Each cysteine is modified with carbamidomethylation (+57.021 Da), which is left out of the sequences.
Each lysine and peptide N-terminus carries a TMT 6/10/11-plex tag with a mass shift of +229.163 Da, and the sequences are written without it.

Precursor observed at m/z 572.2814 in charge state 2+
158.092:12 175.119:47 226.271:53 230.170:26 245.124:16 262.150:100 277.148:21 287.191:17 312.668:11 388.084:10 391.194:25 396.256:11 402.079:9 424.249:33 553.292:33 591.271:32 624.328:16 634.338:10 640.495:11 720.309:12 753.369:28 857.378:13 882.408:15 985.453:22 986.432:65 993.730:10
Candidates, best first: {"GHEAEESR": "very strong, 99%"}
Modified residues: only the fixed ones
Elemental formula: C43[13C]4H75N14[15N]O18
Calculated monoisotopic mass: 1142.5519 Da
Precursor mass error: -3.2 ppm
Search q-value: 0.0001
Taxon: Homo sapiens
Neutral mass: 1142.548 Da
Matched peaks: y1 at 175.119, y2 at 262.150, y3 at 391.194, y5 at 591.271, y6 at 720.309, y7 at 857.378, b1 at 287.191, b2 at 424.249, b3 at 553.292, b4 at 624.328, b4++ at 312.668, b5 at 753.369, b6 at 882.408, y1-NH3 at 158.092, y2-NH3 at 245.124, a2 at 396.256, intact tag at 230.170

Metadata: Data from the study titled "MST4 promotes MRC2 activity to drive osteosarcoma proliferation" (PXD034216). The material is from Homo sapiens. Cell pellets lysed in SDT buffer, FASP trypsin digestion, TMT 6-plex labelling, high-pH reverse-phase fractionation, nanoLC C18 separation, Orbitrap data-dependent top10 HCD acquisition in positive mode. Protein cleavage by trypsin. Acquisition: HCD on Orbitrap Fusion.